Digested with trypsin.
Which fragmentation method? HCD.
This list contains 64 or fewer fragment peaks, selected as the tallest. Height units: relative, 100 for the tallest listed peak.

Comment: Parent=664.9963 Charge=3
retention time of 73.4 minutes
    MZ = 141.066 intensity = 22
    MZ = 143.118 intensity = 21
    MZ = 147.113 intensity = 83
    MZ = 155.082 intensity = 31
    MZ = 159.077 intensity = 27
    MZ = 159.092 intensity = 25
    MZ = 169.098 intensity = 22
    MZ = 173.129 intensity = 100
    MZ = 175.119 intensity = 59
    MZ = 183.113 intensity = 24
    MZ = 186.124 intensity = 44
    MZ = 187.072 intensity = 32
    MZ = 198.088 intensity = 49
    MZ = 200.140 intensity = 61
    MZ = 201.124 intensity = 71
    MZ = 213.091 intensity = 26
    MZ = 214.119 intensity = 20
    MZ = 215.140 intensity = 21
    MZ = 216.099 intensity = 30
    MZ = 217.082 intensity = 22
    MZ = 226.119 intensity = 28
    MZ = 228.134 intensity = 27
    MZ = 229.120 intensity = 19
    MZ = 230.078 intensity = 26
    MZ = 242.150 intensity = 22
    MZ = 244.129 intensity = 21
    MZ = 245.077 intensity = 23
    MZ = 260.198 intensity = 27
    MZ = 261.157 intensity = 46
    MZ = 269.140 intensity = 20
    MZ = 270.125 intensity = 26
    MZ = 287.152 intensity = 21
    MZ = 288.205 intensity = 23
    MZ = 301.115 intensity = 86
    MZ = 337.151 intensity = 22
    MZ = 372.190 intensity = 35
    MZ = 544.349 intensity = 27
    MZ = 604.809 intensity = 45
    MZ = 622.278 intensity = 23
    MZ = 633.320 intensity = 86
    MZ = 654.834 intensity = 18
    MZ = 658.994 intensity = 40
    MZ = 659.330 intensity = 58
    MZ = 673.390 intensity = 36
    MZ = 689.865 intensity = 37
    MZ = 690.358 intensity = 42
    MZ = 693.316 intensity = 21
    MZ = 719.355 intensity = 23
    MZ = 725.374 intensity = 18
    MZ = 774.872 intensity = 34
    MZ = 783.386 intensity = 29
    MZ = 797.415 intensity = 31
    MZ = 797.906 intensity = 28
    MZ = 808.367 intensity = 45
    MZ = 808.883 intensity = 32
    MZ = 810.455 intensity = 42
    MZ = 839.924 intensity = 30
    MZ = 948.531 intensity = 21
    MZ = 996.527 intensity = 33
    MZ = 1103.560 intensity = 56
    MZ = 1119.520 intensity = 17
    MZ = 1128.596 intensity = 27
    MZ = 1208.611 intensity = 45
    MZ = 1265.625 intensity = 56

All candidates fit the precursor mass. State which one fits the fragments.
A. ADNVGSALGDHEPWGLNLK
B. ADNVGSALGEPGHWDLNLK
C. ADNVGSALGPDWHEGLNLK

Selected: C, ADNVGSALGPDWHEGLNLK. Matched b and y ion counts: 12 for A, 11 for B and 15 for C.

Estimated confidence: 0.99
Explained peaks: 147.113 = y1, 159.077 = a2, 159.092 = imm. W, 187.072 = b2, 198.088 = internal GSA-H2O, 216.099 = internal GSA, 226.119 = internal VGS-H2O, 242.150 = internal ALG, 244.129 = internal VGS, 260.198 = y2, 301.115 = b3, 544.349 = y5, 604.809 = y10(2+), 633.320 = y11(2+), 658.994 = p-H2O(3+), 659.330 = p-NH3(3+), 673.390 = y6, 689.865 = y12(2+), 725.374 = y13(2+), 797.415 = y15(2+), 810.455 = y7, 996.527 = y8, 1208.611 = y10, 1265.625 = y11